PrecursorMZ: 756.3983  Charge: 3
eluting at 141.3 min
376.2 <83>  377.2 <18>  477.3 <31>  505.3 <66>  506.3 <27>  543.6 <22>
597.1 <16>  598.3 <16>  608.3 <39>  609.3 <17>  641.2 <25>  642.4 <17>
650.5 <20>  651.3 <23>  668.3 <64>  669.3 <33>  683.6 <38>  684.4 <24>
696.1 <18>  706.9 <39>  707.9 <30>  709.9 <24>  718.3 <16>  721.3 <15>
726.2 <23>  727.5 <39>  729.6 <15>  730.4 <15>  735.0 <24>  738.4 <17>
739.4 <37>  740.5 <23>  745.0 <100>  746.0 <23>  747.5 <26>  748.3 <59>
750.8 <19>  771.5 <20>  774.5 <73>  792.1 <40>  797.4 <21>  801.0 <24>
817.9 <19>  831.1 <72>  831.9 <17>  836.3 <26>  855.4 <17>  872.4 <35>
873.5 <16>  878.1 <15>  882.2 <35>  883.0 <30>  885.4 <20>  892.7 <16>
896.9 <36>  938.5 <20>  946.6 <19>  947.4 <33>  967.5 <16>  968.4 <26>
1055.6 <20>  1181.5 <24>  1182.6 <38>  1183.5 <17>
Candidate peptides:
  IQEIIEQLDVTTSEYEK(+229.16), probability 0.99
Modifications: a TMT 6/10/11-plex tag on K17
Backbone bonds with an ion: 8 of 16
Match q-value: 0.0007
Organism: Homo sapiens
Stretches of unproven order: I1-I4, Q7-V10, T11-S13
Explained peaks:
- 376.2: y1
- 505.3: y2
- 668.3: y3
- 683.6: b12-H2O++
- 882.2: b15++
- 669.3: y3 iso1
- 506.3: y2 iso1
- 968.4: y6-NH3
- 836.3: y12++ or b7-H2O
- 1181.5: b10
- 726.2: b6
- 797.4: y4
- 771.5: y11++
- 946.6: b16++
- 377.2: y1 iso1
- 967.5: b8 or y6-H2O
- 597.1: b5
- 892.7: y13++

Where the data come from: Species sampled: Homo sapiens. The study engineers an Fc-based transport vehicle binding CD98hc (SLC3A2) to carry antibodies across the blood-brain barrier, and characterises its kinetics and biodistribution in knock-in mice and cynomolgus monkeys. These runs are TMT-multiplexed proteomics of isolated brain vessels (capillaries), likely used to profile membrane transporter targets such as CD98hc at the blood-brain barrier. The runs are two TMT sets, each split into 8 high-pH fractions. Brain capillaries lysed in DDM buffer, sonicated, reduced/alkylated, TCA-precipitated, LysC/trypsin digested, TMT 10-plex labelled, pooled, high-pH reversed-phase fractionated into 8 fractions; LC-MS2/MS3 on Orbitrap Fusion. Enzymatic digestion was performed using trypsin. Instrument used: Orbitrap Fusion. Fragmentation used: CID. MS2 resolution: low (0.5 m/z tolerance).